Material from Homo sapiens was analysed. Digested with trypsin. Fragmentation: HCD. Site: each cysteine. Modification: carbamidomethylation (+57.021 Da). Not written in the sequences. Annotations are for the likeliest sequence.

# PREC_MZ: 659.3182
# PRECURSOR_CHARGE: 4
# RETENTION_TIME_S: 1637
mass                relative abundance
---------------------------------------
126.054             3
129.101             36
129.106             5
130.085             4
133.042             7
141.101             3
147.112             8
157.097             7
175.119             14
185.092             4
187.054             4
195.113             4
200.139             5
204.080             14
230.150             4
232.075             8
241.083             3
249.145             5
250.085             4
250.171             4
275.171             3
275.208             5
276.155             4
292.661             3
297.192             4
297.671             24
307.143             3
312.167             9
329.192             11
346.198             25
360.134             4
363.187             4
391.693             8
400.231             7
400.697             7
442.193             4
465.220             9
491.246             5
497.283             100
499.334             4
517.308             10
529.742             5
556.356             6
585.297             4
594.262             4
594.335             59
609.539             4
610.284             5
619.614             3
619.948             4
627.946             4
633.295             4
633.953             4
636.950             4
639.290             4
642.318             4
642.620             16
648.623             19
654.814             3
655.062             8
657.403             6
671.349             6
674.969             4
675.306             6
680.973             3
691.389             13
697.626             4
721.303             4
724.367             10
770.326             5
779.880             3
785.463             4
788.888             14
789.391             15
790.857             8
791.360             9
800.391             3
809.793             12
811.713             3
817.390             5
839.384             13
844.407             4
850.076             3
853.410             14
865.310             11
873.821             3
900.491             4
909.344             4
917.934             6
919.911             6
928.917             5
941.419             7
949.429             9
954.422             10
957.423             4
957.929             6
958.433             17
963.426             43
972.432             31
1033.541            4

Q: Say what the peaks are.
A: a2 at 157.097, y1 at 175.119, b2 at 185.092, PP internal at 195.113, y5(2+) at 249.145, y6(2+) at 297.671, y3-NH3 at 312.167, y3 at 329.192, y7(2+) at 346.198, b7-H2O(2+) at 391.693, y4 at 400.231, b7(2+) at 400.697, b8(2+) at 465.220, y5 at 497.283, b9(2+) at 529.742, b10(2+) at 594.262, y6 at 594.335, b16(3+) at 619.614, b16(3+) M+1 at 619.948, b17(3+) at 648.623, precursor-H2O(4+) at 654.814, precursor-NH3(4+) at 655.062, b6 at 671.349, b18(3+) at 680.973, y7 at 691.389, y14(2+) at 724.367, y15-H2O(2+) at 779.880, y15(2+) at 788.888, y15(2+) M+1 at 789.391, b7 at 800.391, y22(3+) at 817.390, y16-H2O(2+) at 844.407, y16(2+) at 853.410, y17(2+) at 917.934, b16-H2O(2+) at 919.911, b16(2+) at 928.917, b17-H2O(2+) at 963.426, b17(2+) at 972.432, y11 at 1033.541

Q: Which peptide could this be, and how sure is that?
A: SPSRDKEEEEEERPGTSPPPAPGR, confident

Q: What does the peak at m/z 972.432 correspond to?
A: The ion at m/z 972.432 is b17(2+), corresponding to the first 17 residues (SPSRDKEEEEEERPGTS), charge 2+.

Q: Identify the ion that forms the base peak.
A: The ion at m/z 497.283 is y5, corresponding to the last 5 residues (PAPGR), charge 1+.

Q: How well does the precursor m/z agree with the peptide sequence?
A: Error +4.5 ppm vs. calculated m/z 659.3152.